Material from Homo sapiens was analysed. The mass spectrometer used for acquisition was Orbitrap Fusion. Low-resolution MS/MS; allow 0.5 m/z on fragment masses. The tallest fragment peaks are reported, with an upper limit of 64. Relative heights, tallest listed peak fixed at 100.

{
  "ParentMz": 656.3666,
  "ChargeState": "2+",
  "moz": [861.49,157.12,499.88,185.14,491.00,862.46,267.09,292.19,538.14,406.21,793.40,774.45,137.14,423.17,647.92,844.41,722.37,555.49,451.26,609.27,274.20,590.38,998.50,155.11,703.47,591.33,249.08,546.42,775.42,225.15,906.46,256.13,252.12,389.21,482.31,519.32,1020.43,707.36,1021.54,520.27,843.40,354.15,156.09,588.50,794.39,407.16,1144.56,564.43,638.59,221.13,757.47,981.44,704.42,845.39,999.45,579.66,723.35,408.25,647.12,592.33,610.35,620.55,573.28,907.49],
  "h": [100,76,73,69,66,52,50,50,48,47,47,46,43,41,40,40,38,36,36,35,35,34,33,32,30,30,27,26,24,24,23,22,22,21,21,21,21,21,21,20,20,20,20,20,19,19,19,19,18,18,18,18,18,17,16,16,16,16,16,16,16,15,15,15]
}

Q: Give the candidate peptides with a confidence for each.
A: ALEHSALAINHK[Label:13C(6)15N(2)] (confidence 99%)

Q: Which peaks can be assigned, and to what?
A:
- 155.11: y1
- 292.19: y2
- 406.21: y3
- 519.32: y4
- 590.38: y5
- 703.47: y6
- 774.45: y7
- 861.49: y8
- 998.50: y9
- 499.88: y9^2
- 564.43: y10^2
- 185.14: b2
- 451.26: b4
- 538.14: b5
- 609.27: b6
- 722.37: b7
- 793.40: b8
- 906.46: b9
- 1020.43: b10
- 137.14: y1-18
- 274.20: y2-18
- 389.21: y3-17
- 573.28: y5-17
- 757.47: y7-17
- 157.12: a2
- 610.35: b6 M+1
- 704.42: y6 M+1
- 723.35: b7 M+1
- 794.39: b8 M+1
- 862.46: y8 M+1
- 907.49: b9 M+1
- 999.45: y9 M+1

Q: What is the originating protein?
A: CTP synthase 1 (CTPS1, P17812), residues 320 to 331 (not unique: other genes encoding it, 1).

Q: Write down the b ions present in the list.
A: b2, b4, b5, b6, b7, b8, b9 and b10.

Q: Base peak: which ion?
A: Identity of m/z 861.49: y8 - the last 8 residues (SALAINHK), charge 1+.